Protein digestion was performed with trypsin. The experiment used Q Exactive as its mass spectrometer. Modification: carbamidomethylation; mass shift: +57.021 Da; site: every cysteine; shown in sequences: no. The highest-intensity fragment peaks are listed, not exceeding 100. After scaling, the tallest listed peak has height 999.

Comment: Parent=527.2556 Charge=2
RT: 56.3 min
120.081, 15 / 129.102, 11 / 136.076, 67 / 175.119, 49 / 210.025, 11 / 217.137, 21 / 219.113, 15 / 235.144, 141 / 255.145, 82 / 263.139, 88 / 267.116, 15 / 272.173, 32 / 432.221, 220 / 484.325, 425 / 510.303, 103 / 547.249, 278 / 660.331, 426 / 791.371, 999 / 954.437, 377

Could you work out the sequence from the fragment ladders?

The uncharged mass of the precursor at m/z 527.2556 (2+) is 1052.497 Da.

y ions read from the C-terminal end; the starting point is water plus a proton (19.018):
y1 175.119: +156.101 = R
y ion 432.221: +257.102 = a gap consistent with A + W, or C(+57.02) + P, or E + Q
y ion 547.249: +115.028 = D
y ion 660.331: +113.082 = L/I
y ion 791.371: +131.040 = M
y ion 954.437: +163.066 = Y
Subtract the last y ion from the whole peptide (MH+): 99.07 = V

Together the steps give VYMLD{257.102}R, with each open stretch written as its mass. Leu and Ile weigh the same, so both are written L.

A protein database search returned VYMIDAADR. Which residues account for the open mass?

AAD accounts for the 257.102 gap (calc. 257.101).
The peptide's calculated mass is 1052.496 Da.

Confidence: 99%
Ions assigned: 136.076 (Imm-Y); 175.119 (y1); 235.144 (a2); 263.139 (b2); 432.221 (y4); 547.249 (y5); 660.331 (y6); 791.371 (y7); 954.437 (y8)